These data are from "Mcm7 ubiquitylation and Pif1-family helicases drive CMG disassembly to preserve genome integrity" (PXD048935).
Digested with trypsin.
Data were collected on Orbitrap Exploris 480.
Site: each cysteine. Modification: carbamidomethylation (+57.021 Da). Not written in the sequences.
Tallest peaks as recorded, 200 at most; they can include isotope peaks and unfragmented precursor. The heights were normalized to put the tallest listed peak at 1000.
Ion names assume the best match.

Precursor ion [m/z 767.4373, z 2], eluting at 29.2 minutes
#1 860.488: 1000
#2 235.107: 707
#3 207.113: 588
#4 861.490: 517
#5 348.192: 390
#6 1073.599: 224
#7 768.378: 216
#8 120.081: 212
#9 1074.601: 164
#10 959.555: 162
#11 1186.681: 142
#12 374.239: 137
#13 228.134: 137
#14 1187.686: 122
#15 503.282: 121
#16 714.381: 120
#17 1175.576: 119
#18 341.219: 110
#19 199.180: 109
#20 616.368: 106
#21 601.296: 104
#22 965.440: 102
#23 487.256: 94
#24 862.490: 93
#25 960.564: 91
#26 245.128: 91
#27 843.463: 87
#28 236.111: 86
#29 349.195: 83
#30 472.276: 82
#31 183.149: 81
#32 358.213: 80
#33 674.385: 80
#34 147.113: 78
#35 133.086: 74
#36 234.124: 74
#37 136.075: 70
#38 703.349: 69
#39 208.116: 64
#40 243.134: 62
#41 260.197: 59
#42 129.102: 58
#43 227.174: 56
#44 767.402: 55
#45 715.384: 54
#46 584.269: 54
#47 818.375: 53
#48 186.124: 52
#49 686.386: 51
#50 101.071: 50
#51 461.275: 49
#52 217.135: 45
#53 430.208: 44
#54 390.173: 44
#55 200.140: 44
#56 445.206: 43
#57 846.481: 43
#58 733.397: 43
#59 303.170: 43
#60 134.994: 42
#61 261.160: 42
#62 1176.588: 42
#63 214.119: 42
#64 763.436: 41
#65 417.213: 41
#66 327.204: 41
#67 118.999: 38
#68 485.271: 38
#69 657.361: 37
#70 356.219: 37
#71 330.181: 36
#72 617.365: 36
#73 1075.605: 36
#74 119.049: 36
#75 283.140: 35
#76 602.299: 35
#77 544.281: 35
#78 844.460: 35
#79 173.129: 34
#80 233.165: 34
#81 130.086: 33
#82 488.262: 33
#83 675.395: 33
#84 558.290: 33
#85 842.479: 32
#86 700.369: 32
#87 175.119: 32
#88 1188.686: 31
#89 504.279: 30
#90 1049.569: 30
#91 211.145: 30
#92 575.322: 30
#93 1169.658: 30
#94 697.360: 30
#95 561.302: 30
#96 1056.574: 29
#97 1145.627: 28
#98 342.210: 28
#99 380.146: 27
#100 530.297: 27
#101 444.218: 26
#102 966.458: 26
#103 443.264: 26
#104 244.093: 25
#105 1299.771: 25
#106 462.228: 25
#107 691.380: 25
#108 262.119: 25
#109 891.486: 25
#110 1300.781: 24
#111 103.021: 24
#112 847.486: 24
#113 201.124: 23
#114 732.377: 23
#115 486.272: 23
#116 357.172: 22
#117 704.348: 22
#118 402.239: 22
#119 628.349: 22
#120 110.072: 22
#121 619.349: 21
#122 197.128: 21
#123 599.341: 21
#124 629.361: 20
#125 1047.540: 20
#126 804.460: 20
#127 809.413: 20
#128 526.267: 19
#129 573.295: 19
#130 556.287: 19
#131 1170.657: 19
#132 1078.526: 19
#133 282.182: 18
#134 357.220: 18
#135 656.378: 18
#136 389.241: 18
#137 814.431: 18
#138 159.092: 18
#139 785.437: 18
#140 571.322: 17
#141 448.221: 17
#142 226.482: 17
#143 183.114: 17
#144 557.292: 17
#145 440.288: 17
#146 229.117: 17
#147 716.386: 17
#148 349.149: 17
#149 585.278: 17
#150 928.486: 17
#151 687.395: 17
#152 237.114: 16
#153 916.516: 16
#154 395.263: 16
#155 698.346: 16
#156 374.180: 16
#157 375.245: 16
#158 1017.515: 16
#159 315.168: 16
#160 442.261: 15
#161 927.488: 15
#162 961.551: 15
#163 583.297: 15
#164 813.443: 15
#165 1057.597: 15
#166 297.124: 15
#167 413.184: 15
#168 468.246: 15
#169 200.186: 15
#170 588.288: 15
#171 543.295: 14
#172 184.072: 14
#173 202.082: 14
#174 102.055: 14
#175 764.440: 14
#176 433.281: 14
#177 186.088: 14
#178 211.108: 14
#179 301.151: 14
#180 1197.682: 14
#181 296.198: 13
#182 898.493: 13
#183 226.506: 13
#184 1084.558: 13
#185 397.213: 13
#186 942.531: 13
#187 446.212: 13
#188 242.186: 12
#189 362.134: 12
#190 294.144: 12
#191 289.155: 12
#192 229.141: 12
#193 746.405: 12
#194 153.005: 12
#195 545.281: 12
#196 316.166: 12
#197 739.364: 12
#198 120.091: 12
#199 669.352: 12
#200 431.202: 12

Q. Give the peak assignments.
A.
| m/z | ion |
|---|---|
| 102.055 | immonium E |
| 120.081 | immonium F |
| 129.102 | y1-H2O |
| 130.086 | y1-NH3 |
| 147.113 | y1 |
| 186.124 | int(NV-CO) |
| 197.128 | int(VP) |
| 199.180 | int(II-CO) |
| 200.140 | int(IN-CO) |
| 200.186 | int(II-CO) iso1 |
| 207.113 | a2 |
| 208.116 | a2 iso1 |
| 214.119 | int(NV) |
| 217.135 | int(PF-CO) |
| 227.174 | int(II) |
| 228.134 | int(IN) |
| 233.165 | int(FI-CO) |
| 235.107 | b2 |
| 236.111 | b2 iso1 |
| 237.114 | b2 iso2 |
| 242.186 | y2-H2O |
| 243.134 | int(LE) |
| 244.093 | int(EN) |
| 245.128 | int(PF) |
| 260.197 | y2 |
| 261.160 | int(FI) |
| 327.204 | int(INV) |
| 330.181 | b3-H2O |
| 341.219 | int(IIN) |
| 348.192 | b3 |
| 349.195 | b3 iso1 |
| 358.213 | int(PFL) |
| 374.239 | y3 |
| 375.245 | y3 iso1 |
| 433.281 | a4 |
| 440.288 | int(IINV) |
| 443.264 | b4-H2O |
| 461.275 | b4 |
| 485.271 | y4-H2O |
| 486.272 | y4-H2O iso1 |
| 487.256 | int(PFLE) |
| 488.262 | int(PFLE) iso1 |
| 503.282 | y4 |
| 558.290 | b5-NH3 |
| 575.322 | b5 |
| 599.341 | y5-NH3 |
| 601.296 | int(PFLEN) |
| 602.299 | int(PFLEN) iso1 |
| 616.368 | y5 |
| 656.378 | b6-H2O |
| 657.361 | b6-NH3 |
| 674.385 | b6 |
| 714.381 | int(PFLENL) |
| 715.384 | int(PFLENL) iso1 |
| 716.386 | int(PFLENL) iso2 |
| 746.405 | y6-NH3 |
| 763.436 | y6 |
| 764.440 | y6 iso1 |
| 842.479 | y7-H2O |
| 843.463 | y7-NH3 |
| 844.460 | y7-NH3 iso1 |
| 860.488 | y7 |
| 861.490 | y7 iso1 |
| 862.490 | y7 iso2 |
| 942.531 | y8-NH3 |
| 959.555 | y8 |
| 960.564 | y8 iso1 |
| 1056.574 | y9-NH3 |
| 1073.599 | y9 |
| 1074.601 | y9 iso1 |
| 1075.605 | y9 iso2 |
| 1169.658 | y10-NH3 |
| 1170.657 | y10-NH3 iso1 |
| 1186.681 | y10 |
| 1187.686 | y10 iso1 |
| 1188.686 | y10 iso2 |
| 1299.771 | y11 |
| 1300.781 | y11 iso1 |

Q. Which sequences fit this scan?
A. SFIINVPFLENLK 99%